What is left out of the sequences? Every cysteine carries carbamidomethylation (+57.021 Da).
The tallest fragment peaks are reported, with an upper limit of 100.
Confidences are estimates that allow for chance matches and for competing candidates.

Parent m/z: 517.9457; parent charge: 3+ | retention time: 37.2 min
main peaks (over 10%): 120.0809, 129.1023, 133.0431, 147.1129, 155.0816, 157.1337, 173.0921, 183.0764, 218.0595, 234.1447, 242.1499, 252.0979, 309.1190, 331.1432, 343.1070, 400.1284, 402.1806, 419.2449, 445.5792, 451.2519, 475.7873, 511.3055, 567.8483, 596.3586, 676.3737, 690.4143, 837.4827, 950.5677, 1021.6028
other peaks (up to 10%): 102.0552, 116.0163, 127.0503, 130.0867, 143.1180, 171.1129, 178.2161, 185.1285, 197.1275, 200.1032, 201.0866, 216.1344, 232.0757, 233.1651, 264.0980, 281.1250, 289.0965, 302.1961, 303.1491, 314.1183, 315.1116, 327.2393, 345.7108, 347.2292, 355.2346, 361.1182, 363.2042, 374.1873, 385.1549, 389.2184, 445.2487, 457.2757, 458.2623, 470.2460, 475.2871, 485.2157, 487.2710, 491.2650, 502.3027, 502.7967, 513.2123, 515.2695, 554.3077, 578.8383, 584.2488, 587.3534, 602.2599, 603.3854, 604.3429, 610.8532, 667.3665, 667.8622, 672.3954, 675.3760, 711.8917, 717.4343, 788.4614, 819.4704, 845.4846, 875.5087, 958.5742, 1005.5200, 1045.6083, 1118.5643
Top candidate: EACGLAIFSKQISK [99%]
PTMs: only the fixed ones | Formula: C68H114N18O21S | Precursor error: +1.7 ppm | Explained intensity: 83% | Bonds covered: 13 of 13 | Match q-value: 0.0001 | Order taken from the database: none
Interpreted peaks:
- y11++, 596.3586
- y9++, 511.3055
- y7, 837.4827
- imm C(cam), 133.0431
- y12++, 676.3737
- y12+++, 451.2519
- y6, 690.4143
- b3-H2O, 343.1070
- y7++, 419.2449
- b2-H2O, 183.0764
- y8++, 475.7873
- int QI, 242.1499
- a2, 173.0921
- y10++, 567.8483
- b4-H2O, 400.1284
- int CGL, 331.1432
- y8, 950.5677
- y2, 234.1447
- y9, 1021.6028
- int LA-CO, 157.1337
- int ACGL, 402.1806
- int CG, 218.0595
- imm F, 120.0809
- y1, 147.1129
- y1-H2O, 129.1023
- y4, 475.2871
- int GL-CO, 143.1180
- y12-NH3++, 667.8622
- int GL, 171.1129
- int LA, 185.1285
- y5, 603.3854
- b2, 201.0866
- y2-H2O, 216.1344
- a1, 102.0552
- y13++, 711.8917
- b5-H2O, 513.2123
- y4-H2O, 457.2757
- y6++, 345.7108
- y9-H2O++, 502.3027
- int GLAI, 355.2346
- y7-H2O, 819.4704
- y3, 347.2292
- y1-NH3, 130.0867
- y4-NH3, 458.2623
- y11-H2O++, 587.3534
- b6-H2O, 584.2488
- y12-H2O++, 667.3665
- int FSKQ, 491.2650
- b3, 361.1182
- y9-NH3++, 502.7967
- int ACG, 289.0965
- b6, 602.2599
- int AC, 232.0757
- int FSK, 363.2042
- y5++, 302.1961

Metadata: Experimental condition: run type: standard; material: synthetic tryptic peptide pool. Tandem mass spectra were obtained on Orbitrap Fusion ETD by means of HCD fragmentation. Source: synthetic peptides.